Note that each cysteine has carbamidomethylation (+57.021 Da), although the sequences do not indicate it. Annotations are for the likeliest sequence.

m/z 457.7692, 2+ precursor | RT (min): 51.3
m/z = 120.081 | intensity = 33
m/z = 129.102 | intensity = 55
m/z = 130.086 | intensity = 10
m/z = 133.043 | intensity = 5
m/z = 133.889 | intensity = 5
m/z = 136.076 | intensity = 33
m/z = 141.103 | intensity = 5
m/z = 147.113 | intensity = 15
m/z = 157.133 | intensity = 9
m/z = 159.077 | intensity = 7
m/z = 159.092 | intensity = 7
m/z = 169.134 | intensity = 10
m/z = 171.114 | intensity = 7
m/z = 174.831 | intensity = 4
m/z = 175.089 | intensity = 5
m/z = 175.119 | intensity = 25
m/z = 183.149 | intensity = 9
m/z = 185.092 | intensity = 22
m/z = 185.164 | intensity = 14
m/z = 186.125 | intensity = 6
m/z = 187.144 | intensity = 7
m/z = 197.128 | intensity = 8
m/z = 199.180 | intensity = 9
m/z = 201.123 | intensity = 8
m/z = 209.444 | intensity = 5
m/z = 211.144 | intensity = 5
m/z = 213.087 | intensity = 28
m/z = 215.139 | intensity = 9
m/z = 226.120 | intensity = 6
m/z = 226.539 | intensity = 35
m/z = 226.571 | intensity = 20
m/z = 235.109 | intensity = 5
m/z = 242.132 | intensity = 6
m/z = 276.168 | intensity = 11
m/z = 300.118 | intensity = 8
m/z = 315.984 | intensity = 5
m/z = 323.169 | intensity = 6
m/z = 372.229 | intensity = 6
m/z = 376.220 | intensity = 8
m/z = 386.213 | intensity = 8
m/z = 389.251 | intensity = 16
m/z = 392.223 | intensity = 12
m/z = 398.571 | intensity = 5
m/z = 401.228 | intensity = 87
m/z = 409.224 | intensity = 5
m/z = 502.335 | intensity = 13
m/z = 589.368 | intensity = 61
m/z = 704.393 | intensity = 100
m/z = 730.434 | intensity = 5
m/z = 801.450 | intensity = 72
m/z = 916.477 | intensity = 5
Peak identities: y1 +R 175.119; y2 +T 276.168; y3 +L 389.251; y4 +L 502.335; y5 +S 589.368; y6 +D 704.393; y7 +P 801.450; y7²⁺ 401.228; b2 +IP 211.144; y3-NH3 372.229; y7-H2O²⁺ 392.223; a2 183.149; int(PD-CO) 185.092; int(LT-CO) 187.144; int(LT-H2O) 197.128; int(SL) 201.123; int(PD) 213.087; int(LT) 215.139; int(PDS) 300.118
Peptide matches:
  IPDSLLTR (99%)
Mods: none | Theoretical neutral mass: 913.5233 Da | Bond coverage: 7 of 7 | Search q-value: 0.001 | Protein match: Diguanylate cyclase (CBS1_02115, A0ABX5QQ98) | Protein positions: 289-296 | Taxon: Fervidobacterium changbaicum | Residues the ladder does not order: none

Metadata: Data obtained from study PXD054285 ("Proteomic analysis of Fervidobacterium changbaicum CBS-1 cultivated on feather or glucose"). The sample comes from Fervidobacterium changbaicum. Sample details: strain: CBS-1; genome: CP026721. Protein cleavage by trypsin. Note that the instrument was Orbitrap Exploris 480.